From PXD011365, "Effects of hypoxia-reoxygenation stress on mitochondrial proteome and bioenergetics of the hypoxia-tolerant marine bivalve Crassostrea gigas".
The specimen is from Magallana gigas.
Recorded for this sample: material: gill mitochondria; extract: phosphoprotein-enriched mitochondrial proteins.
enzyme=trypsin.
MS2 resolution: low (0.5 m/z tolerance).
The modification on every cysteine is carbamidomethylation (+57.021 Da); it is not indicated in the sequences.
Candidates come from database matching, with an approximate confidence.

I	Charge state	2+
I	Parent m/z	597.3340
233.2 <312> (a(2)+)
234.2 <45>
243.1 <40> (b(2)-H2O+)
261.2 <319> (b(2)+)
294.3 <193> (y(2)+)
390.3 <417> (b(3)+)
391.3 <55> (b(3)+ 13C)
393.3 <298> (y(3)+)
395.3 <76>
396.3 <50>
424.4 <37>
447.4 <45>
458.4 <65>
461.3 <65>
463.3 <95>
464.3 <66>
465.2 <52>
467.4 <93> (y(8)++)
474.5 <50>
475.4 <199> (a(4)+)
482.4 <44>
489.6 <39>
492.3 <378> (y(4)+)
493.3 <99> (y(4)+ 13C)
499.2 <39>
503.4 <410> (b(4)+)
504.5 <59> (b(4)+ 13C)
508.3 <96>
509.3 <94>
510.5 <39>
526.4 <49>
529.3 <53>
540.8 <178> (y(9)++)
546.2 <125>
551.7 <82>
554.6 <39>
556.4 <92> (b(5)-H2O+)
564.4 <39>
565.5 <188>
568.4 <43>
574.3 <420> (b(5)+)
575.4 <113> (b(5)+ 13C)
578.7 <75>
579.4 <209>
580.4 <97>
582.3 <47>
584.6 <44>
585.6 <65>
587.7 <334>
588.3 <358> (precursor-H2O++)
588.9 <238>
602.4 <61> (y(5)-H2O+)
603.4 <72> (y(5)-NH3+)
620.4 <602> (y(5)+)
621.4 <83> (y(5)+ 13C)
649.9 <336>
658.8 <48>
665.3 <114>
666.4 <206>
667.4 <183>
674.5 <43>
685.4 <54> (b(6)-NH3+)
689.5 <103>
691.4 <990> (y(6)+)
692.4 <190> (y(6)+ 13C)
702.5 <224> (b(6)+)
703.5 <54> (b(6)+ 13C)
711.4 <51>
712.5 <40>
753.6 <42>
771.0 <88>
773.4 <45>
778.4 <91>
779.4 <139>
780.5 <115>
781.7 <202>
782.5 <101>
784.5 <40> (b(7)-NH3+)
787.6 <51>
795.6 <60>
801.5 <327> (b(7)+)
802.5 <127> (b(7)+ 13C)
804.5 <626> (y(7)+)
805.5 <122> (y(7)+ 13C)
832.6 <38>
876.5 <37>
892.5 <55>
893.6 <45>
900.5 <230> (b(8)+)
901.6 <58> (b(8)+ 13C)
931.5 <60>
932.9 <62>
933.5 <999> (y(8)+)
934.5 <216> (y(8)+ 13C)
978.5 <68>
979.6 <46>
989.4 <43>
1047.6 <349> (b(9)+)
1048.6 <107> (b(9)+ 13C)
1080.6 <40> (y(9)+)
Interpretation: LFELAQVVM(ox)K (0.99)
Molecular formula: C55H92N12O15S | Calculated mass: 1192.6526 Da | Matched intensity: 65% | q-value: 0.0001